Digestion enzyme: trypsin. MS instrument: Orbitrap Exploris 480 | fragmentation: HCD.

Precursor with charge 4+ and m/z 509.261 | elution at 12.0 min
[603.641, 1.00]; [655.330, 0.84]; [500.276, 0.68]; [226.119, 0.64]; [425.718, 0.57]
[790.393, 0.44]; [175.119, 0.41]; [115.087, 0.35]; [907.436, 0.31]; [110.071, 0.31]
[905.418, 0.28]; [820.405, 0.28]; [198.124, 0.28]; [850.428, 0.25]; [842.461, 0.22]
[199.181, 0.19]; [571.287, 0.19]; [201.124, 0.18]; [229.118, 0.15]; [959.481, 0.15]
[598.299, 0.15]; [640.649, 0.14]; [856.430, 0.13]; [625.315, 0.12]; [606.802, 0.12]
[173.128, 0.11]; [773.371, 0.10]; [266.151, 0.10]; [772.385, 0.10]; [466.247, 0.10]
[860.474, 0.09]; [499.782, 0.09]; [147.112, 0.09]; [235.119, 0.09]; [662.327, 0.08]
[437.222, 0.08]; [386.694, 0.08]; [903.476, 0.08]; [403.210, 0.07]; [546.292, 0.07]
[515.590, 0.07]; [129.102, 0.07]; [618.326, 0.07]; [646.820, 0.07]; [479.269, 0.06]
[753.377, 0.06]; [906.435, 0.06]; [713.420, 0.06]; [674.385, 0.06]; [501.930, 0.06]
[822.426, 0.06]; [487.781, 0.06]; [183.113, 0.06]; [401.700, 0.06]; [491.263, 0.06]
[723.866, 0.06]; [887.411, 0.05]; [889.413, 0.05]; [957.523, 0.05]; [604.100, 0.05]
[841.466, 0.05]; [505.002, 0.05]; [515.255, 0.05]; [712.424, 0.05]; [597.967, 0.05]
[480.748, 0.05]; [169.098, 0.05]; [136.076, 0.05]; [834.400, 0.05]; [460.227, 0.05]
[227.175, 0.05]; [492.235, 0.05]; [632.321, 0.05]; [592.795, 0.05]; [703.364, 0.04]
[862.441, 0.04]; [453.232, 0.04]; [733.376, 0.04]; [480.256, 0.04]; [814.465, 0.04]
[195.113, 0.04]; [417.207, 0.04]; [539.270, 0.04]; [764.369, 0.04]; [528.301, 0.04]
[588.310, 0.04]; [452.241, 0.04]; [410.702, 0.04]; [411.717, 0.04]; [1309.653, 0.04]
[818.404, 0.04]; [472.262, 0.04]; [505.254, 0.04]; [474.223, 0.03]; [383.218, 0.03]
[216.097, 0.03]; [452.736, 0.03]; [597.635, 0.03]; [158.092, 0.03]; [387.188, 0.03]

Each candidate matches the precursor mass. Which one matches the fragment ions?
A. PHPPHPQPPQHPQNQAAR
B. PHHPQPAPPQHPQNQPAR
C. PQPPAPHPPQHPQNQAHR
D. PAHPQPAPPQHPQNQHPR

Best fit: C
Counting the matched b and y ions gives 2 for A, 4 for B, 21 for C and 5 for D.

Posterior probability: 0.99
Assignments:
* 110.07 = H immonium
* 158.09 = y1-NH3+
* 169.10 = int. PA
* 175.12 = y1+
* 195.11 = int. PP
* 198.12 = a2+
* 226.12 = b2+
* 235.12 = int. PH
* 266.15 = int. PPA
* 383.22 = y3+
* 403.21 = int. PAPH
* 411.72 = b8++
* 417.21 = y7-NH3++
* 425.72 = y7++
* 437.22 = y11+++
* 491.26 = b5+
* 505.00 = parent-NH3++++
* 505.25 = parent-NH3++++ 13C
* 515.26 = y13+++
* 515.59 = y13+++ 13C
* 571.29 = y15+++
* 588.31 = b6+
* 603.64 = y16+++
* 606.80 = y10++
* 625.32 = y5+
* 632.32 = b12-H2O++
* 646.82 = y11-NH3++
* 655.33 = y11++
* 723.87 = y12++
* 753.38 = y6+
* 772.39 = y13++
* 822.43 = b8+
* 850.43 = y7+
* 856.43 = y15++
* 1309.65 = y11+